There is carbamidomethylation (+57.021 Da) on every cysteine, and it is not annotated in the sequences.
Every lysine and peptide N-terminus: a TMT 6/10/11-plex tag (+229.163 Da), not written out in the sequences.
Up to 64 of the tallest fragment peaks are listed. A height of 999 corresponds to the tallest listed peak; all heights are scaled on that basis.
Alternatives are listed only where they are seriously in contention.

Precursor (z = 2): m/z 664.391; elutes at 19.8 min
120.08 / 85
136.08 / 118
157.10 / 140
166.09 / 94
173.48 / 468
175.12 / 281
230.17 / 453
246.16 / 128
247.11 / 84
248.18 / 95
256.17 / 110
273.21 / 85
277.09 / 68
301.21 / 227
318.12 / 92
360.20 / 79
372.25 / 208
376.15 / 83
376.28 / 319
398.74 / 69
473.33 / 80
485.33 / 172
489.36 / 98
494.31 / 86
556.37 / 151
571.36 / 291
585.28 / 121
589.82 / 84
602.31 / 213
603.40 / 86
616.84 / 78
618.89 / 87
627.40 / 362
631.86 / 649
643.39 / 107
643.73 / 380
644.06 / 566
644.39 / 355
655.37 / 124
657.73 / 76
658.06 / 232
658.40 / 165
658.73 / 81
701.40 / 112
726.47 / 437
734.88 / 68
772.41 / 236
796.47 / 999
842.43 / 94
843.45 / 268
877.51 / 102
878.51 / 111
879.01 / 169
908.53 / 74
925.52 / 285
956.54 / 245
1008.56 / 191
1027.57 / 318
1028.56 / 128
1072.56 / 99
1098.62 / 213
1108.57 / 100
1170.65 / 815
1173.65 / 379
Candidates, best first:
- AALAAVPAVCR - 99%
Formula: C55[13C]4H103N16[15N]O15S
Share of listed intensity explained: 30%
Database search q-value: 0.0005
Peak identities:
175.12 → y1
602.31 → y5
772.41 → y7
843.45 → y8
956.54 → y9
1027.57 → y10
301.21 → b1
372.25 → b2
485.33 → b3
556.37 → b4
627.40 → b5
726.47 → b6
318.12 → y2-NH3
585.28 → y5-NH3
273.21 → a1
256.17 → internal ALA
230.17 → intact tag

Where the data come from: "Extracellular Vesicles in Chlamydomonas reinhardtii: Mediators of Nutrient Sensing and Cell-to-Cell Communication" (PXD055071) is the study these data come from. Sample: Chlamydomonas reinhardtii. Sample conditions: material: extracellular vesicles from culture medium. For digestion, trypsin was used. Fragmentation was carried out by HCD, with Orbitrap Fusion as the instrument.